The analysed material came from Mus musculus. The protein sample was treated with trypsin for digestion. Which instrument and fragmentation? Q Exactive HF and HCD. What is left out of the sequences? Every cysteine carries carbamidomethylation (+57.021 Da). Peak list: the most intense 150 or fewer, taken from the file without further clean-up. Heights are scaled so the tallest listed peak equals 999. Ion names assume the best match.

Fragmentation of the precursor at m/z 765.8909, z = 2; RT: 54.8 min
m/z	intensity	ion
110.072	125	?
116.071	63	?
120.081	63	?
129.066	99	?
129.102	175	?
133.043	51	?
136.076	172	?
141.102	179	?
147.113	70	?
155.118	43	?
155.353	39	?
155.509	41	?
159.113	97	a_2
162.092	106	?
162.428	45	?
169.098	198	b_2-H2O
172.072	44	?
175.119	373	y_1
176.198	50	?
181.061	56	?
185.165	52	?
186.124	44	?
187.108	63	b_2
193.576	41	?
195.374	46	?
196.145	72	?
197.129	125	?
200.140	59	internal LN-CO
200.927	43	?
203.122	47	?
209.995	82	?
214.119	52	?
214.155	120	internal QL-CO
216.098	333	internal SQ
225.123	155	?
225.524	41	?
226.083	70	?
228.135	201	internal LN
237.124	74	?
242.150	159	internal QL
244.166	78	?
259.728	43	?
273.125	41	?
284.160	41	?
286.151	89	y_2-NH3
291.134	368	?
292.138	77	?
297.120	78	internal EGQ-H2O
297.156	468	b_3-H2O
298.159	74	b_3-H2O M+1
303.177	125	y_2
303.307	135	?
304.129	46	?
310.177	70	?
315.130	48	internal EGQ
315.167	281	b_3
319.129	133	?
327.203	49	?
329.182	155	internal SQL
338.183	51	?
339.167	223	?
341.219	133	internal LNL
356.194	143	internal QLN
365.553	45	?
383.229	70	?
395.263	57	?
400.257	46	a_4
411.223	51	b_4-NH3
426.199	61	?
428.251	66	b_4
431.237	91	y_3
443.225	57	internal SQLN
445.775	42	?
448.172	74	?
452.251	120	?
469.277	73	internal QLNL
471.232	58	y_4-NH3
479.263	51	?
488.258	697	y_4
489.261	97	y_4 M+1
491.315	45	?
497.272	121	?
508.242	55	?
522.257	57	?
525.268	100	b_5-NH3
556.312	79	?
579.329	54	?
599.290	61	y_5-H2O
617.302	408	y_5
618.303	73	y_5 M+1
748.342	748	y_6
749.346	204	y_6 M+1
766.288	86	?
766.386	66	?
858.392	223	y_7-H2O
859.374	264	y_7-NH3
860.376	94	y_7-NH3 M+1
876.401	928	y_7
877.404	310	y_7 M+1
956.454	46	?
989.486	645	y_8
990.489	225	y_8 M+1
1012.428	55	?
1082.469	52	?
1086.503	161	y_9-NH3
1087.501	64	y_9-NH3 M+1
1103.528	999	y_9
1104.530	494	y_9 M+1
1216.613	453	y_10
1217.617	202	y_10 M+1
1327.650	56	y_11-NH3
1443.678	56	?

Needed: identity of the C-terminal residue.
Arginine, symbol R.

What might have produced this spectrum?
- VSQLNLQMEGQQR - 99%

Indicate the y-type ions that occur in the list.
y1, y2, y3, y4, y5, y6, y7, y8, y9 and y10.